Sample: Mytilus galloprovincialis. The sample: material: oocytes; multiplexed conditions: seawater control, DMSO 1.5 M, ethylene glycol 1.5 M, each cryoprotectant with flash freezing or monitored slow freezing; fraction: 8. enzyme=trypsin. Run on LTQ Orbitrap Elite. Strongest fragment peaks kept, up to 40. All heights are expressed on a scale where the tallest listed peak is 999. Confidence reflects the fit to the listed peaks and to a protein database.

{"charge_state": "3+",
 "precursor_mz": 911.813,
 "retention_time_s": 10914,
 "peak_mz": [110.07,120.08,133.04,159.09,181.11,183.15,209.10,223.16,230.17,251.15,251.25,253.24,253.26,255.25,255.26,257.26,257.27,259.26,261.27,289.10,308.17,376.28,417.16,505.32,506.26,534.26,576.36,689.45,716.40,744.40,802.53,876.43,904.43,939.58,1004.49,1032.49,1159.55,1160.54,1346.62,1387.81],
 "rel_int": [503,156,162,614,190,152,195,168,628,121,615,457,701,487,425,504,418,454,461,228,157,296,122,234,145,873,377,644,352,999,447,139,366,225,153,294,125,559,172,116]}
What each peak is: y1 +K[+229.1629] (376.28) | y2 +E (505.32) | y3 +A (576.36) | y4 +L (689.45) | y5 +L (802.53) | y6 +H (939.58) | y10 (1387.81) | b3 +[+229.1629]-GSC[+57.0215] (534.26) | b5 +PI (744.40) | b6 +C[+57.0215] (904.43) | b7 +Q (1032.49) | b8 +Q (1160.54) | b9 +W (1346.62) | a3 (506.26) | a5 (716.40) | a6 (876.43) | a7 (1004.49) | int. AH-CO (181.11) | int. AH (209.10) | int. HL-CO (223.16) | int. HL (251.15) | int. C[+57.0215]Q (289.10) | int. VAH (308.17) | int. C[+57.0215]QQ (417.16) | Imm-H (110.07) | Imm-F (120.08) | Imm-C(cam) (133.04) | Imm-W (159.09) | tag ion (230.17)
Likeliest peptide: [+229.1629]-GSC[+57.0215]PIC[+57.0215]QQWFMVAHLLAEK[+229.1629]
Probability: 99%
Molecular formula: C117[13C]8H195N29[15N]2O31S3
Monoisotopic mass: 2732.4007 Da
Share of listed intensity explained: 67%
Bonds covered: 12 of 18
Precursor neutral mass: 2732.417 Da